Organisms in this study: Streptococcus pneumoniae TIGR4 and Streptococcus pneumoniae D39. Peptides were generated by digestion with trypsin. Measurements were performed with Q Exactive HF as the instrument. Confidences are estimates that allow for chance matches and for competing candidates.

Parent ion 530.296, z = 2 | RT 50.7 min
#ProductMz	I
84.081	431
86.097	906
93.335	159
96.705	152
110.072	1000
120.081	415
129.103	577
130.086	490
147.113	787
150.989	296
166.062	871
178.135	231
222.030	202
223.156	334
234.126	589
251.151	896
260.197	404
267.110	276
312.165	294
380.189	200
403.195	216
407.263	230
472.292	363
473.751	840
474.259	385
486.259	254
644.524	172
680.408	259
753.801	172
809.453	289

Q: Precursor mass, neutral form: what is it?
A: The expression (m/z − 1.00728) × 2 evaluates to 1058.577 Da.

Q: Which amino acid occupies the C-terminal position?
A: K (lysine).

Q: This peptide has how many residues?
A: The peptide has 9 residues.

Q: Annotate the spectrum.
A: y1 (147.113) | y2 (260.197) | y3 (407.263) | y6 (680.408) | y7 (809.453) | y8++ (473.751) | b2 (251.151) | b3 (380.189) | y1-H2O (129.103) | y1-NH3 (130.086) | a2 (223.156) | HE internal (267.110) | immonium K-NH3 (84.081) | immonium L/I (86.097) | immonium H (110.072) | immonium F (120.081)

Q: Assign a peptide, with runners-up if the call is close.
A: IHETATFLK (confident, 99%)